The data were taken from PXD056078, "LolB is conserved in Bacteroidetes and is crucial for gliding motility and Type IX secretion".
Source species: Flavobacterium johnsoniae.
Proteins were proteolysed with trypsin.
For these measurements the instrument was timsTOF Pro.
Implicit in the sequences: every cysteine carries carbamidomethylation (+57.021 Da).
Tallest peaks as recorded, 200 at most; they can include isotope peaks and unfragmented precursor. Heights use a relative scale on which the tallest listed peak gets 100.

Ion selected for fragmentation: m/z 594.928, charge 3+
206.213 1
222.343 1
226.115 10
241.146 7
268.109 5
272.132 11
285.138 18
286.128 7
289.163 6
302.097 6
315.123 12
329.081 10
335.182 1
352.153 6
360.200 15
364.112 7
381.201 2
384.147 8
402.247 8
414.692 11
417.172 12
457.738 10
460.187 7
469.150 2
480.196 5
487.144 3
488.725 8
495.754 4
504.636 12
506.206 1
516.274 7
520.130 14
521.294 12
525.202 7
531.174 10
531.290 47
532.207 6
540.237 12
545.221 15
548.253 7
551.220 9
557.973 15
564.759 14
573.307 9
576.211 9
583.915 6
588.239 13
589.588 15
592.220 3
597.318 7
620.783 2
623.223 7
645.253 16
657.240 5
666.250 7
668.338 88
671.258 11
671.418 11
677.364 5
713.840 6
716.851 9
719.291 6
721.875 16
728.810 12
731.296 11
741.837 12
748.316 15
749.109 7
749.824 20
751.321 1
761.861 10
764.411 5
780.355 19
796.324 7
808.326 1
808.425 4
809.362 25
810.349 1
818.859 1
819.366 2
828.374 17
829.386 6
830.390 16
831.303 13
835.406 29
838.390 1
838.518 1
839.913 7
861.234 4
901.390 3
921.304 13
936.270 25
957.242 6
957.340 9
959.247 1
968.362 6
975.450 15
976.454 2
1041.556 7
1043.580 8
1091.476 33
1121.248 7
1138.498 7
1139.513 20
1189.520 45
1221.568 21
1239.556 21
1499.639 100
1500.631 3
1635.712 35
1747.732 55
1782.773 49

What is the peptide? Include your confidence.
FHGSDTYFCHLENR
How sure: secure

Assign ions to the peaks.
y2 289.163; y4 531.290; y5 668.338; y6 828.374; y6^2 414.692; y7 975.450; y8 1138.498; y9 1239.556; y12^2 749.824; y13 1635.712; b2 285.138; b6 645.253; b7 808.326; y2-17 272.132; y9-18 1221.568; y13-18^2 809.362; b13-17^2 796.324; p 1782.773; y7 M+1 976.454

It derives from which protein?
Glycosyltransferase Family 4 (SAMN05444388_103289, A0A1M5L162), residues 118 to 131.

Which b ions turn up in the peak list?
b2, b6 and b7.

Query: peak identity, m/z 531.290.
m/z 531.290, ion y4, the last 4 residues (LENR), charge 1+.

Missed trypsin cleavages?
No missed sites.